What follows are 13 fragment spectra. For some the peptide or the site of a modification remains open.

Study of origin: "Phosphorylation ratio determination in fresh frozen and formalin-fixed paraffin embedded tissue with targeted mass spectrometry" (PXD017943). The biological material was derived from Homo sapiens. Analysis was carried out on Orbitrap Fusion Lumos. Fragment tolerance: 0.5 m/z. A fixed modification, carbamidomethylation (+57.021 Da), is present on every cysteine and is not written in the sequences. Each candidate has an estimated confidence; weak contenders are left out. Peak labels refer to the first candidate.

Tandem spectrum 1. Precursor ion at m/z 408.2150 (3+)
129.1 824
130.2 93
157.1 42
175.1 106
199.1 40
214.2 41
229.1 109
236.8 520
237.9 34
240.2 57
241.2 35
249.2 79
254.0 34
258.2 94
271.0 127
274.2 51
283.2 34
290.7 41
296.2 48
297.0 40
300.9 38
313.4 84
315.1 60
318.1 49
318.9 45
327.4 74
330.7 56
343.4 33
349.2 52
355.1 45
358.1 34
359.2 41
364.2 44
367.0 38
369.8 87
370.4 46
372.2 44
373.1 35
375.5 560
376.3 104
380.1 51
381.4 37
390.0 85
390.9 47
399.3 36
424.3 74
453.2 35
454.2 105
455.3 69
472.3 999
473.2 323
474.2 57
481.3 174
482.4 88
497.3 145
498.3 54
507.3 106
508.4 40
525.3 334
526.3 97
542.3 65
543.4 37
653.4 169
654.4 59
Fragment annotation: 472.3 [y4]; 129.1 [a1]; 236.8 [y4++]; 473.2 [y4 13C]; 653.4 [b6-H3PO4]; 175.1 [y1]; 258.2 [b2]; 424.3 [b4-H3PO4]; 654.4 [b6-H3PO4 13C]; 274.2 [y2]; 355.1 [b3]
Shortlist:
1. RTPS[+79.9663]TKPTVR, low, 60%
2. RTPST[+79.9663]KPTVR, very low, 30%
3. RT[+79.9663]PSTKPTVR, very low, 5%
These differ only in where the modification sits.

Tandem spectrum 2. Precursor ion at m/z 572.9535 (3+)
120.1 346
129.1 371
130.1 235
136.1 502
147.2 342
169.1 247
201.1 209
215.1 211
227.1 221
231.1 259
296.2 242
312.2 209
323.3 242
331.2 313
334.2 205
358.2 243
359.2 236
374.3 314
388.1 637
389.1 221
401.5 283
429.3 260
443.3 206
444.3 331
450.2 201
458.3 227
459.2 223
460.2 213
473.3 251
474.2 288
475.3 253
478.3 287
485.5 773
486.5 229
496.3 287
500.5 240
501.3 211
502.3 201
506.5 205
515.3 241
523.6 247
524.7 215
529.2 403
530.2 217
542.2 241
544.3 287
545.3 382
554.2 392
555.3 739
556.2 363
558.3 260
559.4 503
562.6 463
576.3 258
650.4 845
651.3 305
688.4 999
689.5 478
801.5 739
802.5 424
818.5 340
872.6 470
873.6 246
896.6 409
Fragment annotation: 688.4 [y6]; 650.4 [b7-H3PO4]; 485.5 [y9++]; 801.5 [y7]; 559.4 [y5]; 689.5 [y6 13C]; 872.6 [y8]; 562.6 [y11++]; 802.5 [y7 13C]; 129.1 [y1-H2O]; 147.2 [y1]; 444.3 [y4]; 374.3 [b8-H3PO4++]; 331.2 [y3]; 651.3 [b7-H3PO4 13C]; 496.3 [b5-H3PO4]; 401.5 [y7++]; 576.3 [b5-H2O]; 873.6 [y8 13C]; 296.2 [b3-H3PO4]; 515.3 [b10++]; 506.5 [b10-H2O++]
Shortlist:
1. S[+79.9663]PESLPGPALEDIAIK, high, 95%

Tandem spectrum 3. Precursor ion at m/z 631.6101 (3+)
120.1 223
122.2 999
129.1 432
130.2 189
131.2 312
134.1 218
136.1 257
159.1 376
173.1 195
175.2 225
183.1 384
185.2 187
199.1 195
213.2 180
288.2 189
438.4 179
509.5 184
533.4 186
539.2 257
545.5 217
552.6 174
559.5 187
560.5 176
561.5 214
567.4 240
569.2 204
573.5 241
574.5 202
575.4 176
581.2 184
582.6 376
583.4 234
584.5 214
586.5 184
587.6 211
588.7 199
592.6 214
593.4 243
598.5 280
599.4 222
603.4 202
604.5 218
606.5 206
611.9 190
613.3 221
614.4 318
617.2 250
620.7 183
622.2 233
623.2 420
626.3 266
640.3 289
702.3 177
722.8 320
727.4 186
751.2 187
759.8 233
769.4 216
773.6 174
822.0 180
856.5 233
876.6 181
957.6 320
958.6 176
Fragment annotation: 129.1 [y1-H2O]; 159.1 [b2]; 957.6 [y9]; 131.2 [a2]; 640.3 [y6]; 539.2 [y5]; 573.5 [b6]; 856.5 [y8]; 759.8 [y14++]; 120.1 [immonium F]; 769.4 [y7]; 288.2 [b3]; 958.6 [y9 13C]
Shortlist:
1. SAESPTS[+79.9663]PVTSETGSTFK, moderate, 65%
2. SAES[+79.9663]PTSPVTSETGSTFK, very low, 20%
3. SAESPTSPVT[+79.9663]SETGSTFK, very low, 5%
4. SAESPT[+79.9663]SPVTSETGSTFK, very low, 5%
These differ only in where the modification sits.

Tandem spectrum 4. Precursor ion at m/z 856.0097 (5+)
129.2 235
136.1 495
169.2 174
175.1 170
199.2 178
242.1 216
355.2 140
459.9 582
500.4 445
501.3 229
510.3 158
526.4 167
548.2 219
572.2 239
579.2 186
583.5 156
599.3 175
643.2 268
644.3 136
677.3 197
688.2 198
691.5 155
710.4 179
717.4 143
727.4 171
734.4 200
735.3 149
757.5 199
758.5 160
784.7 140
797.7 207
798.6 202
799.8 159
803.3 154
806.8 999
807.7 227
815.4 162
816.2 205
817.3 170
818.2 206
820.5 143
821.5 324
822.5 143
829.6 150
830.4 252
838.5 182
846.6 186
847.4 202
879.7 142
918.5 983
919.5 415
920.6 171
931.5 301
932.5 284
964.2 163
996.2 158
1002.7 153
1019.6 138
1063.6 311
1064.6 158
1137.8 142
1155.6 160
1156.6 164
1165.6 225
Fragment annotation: no assignments
Shortlist: no confident match

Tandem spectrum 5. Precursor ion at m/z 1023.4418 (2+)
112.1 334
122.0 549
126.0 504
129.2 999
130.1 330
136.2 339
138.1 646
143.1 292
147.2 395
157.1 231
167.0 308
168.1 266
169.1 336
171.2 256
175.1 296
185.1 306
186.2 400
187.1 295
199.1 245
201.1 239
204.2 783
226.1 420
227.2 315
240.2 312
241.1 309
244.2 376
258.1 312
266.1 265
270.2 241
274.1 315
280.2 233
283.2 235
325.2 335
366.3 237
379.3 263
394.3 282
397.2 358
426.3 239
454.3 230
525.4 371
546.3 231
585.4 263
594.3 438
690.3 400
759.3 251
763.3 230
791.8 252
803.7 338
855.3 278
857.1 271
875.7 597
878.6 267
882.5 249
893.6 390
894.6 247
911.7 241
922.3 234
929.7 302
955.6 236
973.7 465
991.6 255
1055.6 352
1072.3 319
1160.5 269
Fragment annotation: no assignments
Shortlist: unknown

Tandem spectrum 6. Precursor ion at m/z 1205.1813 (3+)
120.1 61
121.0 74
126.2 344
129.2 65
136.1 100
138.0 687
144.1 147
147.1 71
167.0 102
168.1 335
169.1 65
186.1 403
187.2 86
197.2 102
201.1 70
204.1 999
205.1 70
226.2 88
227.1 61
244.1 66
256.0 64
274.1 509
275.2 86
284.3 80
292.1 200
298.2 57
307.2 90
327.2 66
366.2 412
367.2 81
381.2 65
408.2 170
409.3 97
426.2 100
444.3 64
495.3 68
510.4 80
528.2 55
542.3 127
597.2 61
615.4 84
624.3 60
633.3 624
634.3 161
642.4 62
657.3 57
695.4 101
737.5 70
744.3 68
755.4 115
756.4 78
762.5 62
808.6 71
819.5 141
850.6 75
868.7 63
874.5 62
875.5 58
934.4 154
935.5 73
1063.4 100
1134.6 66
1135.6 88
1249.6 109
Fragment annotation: no assignments
Shortlist: unassigned

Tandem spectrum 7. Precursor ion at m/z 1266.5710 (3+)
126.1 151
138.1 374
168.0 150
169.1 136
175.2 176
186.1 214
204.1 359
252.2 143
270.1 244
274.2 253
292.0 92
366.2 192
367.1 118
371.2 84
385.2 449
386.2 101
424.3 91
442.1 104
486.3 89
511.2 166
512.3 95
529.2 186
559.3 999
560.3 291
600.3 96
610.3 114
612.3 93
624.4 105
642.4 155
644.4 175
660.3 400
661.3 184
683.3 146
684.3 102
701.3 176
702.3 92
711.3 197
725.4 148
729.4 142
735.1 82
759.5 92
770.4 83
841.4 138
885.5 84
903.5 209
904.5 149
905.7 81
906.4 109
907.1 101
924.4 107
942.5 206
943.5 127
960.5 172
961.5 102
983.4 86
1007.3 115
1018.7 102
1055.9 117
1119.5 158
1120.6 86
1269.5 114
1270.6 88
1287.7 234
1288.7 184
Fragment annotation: no assignments
Shortlist: unidentified

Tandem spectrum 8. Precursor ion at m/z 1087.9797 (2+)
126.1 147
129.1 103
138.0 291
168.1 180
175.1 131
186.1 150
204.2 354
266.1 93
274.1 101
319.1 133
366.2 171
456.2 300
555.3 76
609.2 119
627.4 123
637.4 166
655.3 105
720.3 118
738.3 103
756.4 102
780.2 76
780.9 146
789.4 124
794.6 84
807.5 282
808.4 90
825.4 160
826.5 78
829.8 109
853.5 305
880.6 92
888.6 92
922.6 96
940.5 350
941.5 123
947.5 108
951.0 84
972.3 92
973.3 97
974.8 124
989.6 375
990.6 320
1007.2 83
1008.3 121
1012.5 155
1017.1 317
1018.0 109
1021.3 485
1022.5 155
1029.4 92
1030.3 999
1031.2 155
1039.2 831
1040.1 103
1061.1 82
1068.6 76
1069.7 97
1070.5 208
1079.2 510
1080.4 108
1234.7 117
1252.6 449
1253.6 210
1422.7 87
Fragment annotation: 1039.2 [precursor-H3PO4++]; 1079.2 [precursor-H2O++]; 1252.6 [y12]; 940.5 [y9]; 853.5 [y8]; 456.2 [y4]; 1253.6 [y12 13C]; 637.4 [b6-H2O]; 825.4 [b8-H3PO4]; 319.1 [y3]; 175.1 [y1]; 941.5 [y9 13C]; 627.4 [a6]; 1234.7 [y12-H2O]; 655.3 [b6]; 738.3 [b7-H2O or y7-H2O]; 756.4 [y7 or b7]; 922.6 [b9-H3PO4 or y9-H2O]; 1422.7 [y14-H3PO4]; 826.5 [b8-H3PO4 13C]; 555.3 [y5]; 780.2 [y15-H3PO4++]; 1068.6 [y10]
Shortlist:
1. ESLSTHTS[+79.9663]PSQSPNSVHGSR, moderate, 65%
2. ESLSTHT[+79.9663]SPSQSPNSVHGSR, very low, 15%
3. another sequence or form, very low, 20%
These differ only in where the modification sits.

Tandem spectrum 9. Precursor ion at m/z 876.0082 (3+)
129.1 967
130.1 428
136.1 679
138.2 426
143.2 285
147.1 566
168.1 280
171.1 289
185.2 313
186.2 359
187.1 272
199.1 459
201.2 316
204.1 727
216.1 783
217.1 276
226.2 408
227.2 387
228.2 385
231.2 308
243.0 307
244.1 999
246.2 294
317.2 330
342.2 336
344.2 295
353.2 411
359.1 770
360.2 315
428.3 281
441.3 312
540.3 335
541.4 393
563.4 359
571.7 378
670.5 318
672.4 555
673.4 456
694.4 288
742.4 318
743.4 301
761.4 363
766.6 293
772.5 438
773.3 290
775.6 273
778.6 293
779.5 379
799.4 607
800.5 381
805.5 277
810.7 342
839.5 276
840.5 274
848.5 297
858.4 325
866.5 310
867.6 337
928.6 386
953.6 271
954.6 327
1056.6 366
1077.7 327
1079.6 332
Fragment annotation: 129.1 [y1-H2O]; 136.1 [immonium Y]; 799.4 [b7]; 147.1 [y1]; 541.4 [b5]; 928.6 [b8]; 800.5 [b7 13C]; 779.5 [y6-H3PO4 or b13-H2O++]; 1056.6 [b9]; 563.4 [b10-H3PO4++]; 670.5 [b6]; 866.5 [y7-H3PO4 or b15-H2O++]; 246.2 [y2]; 428.3 [b4]
Shortlist:
1. KVAELEEEQS[+79.9663]QGS[+79.9663]SSYS[+79.9663]DWVK, low, 55%
2. KVAELEEEQS[+79.9663]QGSS[+79.9663]SYS[+79.9663]DWVK, very low, 15%
3. KVAELEEEQSQGS[+79.9663]S[+79.9663]SYS[+79.9663]DWVK, very low, 10%
4. another sequence or form, very low, 20%
These differ only in where the modification sits.

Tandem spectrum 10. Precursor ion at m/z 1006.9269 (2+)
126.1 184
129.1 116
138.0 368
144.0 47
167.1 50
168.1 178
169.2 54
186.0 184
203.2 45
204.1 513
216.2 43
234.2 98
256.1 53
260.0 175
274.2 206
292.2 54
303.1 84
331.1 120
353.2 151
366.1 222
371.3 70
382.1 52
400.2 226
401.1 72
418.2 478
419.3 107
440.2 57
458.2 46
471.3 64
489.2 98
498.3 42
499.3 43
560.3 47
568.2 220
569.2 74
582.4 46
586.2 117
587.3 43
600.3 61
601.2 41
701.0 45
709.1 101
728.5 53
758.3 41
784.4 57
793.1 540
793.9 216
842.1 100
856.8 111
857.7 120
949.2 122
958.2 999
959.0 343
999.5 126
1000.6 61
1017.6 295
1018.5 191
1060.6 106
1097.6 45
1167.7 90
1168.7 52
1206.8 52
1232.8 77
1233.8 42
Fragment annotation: 958.2 [precursor-H3PO4++]; 793.1 [y17-H3PO4++]; 418.2 [y4]; 1017.6 [y11]; 400.2 [a5 or y4-H2O]; 568.2 [b7-H2O]; 1018.5 [y11 13C]; 186.0 [b2-NH3]; 260.0 [b3]; 999.5 [y11-H2O]; 331.1 [b4]; 586.2 [b7]; 129.1 [y1-H2O]; 856.8 [y19-H3PO4++]; 419.3 [y4 13C]; 709.1 [y15-H3PO4++]; 842.1 [y17++]; 489.2 [y5]; 234.2 [y2]; 303.1 [a4 or y3-H2O]; 1000.6 [y11-H2O 13C]; 560.3 [y6]; 587.3 [b7 13C]; 499.3 [b6]; 216.2 [y2-H2O]; 498.3 [b11-H3PO4++]; 758.3 [y8-H2O]
Shortlist:
1. SDGAPASDS[+79.9663]KPGSSEAAPSSK, low, 50%
2. SDGAPASDSKPGS[+79.9663]SEAAPSSK, very low, 20%
3. SDGAPASDSKPGSS[+79.9663]EAAPSSK, very low, 15%
4. SDGAPAS[+79.9663]DSKPGSSEAAPSSK, very low, 10%
These differ only in where the modification sits.

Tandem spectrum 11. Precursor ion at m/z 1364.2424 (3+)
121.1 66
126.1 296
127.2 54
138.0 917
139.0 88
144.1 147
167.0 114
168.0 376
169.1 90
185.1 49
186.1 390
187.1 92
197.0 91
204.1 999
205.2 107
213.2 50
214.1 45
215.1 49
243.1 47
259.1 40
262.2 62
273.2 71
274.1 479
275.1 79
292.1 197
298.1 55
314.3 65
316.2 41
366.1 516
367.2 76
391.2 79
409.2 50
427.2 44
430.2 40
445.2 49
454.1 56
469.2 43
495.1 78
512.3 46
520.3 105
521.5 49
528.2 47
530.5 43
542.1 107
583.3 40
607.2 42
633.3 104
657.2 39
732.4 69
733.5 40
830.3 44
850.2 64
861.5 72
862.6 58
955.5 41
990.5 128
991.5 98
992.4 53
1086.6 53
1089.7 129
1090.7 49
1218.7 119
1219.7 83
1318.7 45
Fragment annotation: no assignments
Shortlist: unidentified

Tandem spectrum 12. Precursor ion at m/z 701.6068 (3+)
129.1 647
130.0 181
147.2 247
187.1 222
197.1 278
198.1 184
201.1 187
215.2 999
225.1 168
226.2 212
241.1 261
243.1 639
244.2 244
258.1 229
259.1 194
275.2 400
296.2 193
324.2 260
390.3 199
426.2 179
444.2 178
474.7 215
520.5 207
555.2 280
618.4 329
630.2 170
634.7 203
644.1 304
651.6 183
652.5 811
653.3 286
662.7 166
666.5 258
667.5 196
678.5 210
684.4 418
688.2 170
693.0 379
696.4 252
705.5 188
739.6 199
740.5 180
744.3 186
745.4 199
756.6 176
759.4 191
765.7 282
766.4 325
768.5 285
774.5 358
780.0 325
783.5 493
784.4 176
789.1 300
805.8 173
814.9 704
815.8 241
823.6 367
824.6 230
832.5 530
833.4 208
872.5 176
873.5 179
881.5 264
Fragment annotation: 215.2 [a2]; 129.1 [y1-H2O]; 243.1 [b2]; 832.5 [y16-H3PO4++]; 275.2 [y2]; 618.4 [y5]; 555.2 [y10++]; 881.5 [y16++]; 324.2 [b3-H2O]; 147.2 [y1]; 390.3 [y3]; 745.4 [y14-H3PO4++]; 705.5 [y6]; 225.1 [b2-H2O]
Shortlist:
1. ELVSSS[+79.9663]SS[+79.9663]GSDSDSEVDKK, very low, 15%
2. ELVSSSS[+79.9663]S[+79.9663]GSDSDSEVDKK, very low, 15%
3. ELVSSS[+79.9663]S[+79.9663]SGSDSDSEVDKK, very low, 10%
4. ELVSSS[+79.9663]SSGSDS[+79.9663]DSEVDKK, very low, 5%
5. another sequence or form, low, 55%
These differ only in where the modification sits.

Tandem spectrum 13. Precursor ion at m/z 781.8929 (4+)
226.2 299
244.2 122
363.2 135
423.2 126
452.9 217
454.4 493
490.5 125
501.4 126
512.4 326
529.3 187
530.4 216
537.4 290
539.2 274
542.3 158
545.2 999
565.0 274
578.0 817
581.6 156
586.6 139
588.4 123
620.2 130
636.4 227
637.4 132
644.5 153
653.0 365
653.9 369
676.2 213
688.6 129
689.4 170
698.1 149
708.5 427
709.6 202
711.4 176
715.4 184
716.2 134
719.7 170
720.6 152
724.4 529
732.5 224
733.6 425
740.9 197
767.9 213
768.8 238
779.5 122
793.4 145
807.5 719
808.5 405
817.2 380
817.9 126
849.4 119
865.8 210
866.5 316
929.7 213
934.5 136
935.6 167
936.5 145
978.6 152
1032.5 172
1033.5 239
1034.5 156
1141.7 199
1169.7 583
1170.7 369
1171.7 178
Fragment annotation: 578.0 [y15+++]; 807.5 [b9]; 1169.7 [b13]; 454.4 [y8++]; 808.5 [b9 13C]; 1170.7 [b13 13C]; 653.0 [y17+++]; 226.2 [b3-H2O]; 452.9 [b10++]; 929.7 [y17-H3PO4++ or y16++]; 865.8 [y15++]; 1141.7 [a13]; 542.3 [b6]; 978.6 [y17++]; 698.1 [b15++]; 793.4 [y7-NH3]; 586.6 [y10++]; 501.4 [b11++]; 244.2 [b3]; 779.5 [a9]
Shortlist:
1. AATAARPPAPPPAPQPPSPT[+79.9663]PS[+79.9663]PPRPTLAR, low, 40%
2. AATAARPPAPPPAPQPPS[+79.9663]PTPS[+79.9663]PPRPTLAR, very low, 30%
3. AATAARPPAPPPAPQPPS[+79.9663]PT[+79.9663]PSPPRPTLAR, very low, 5%
4. AATAARPPAPPPAPQPPSPT[+79.9663]PSPPRPT[+79.9663]LAR, very low, 5%
5. another sequence or form, very low, 20%
These differ only in where the modification sits.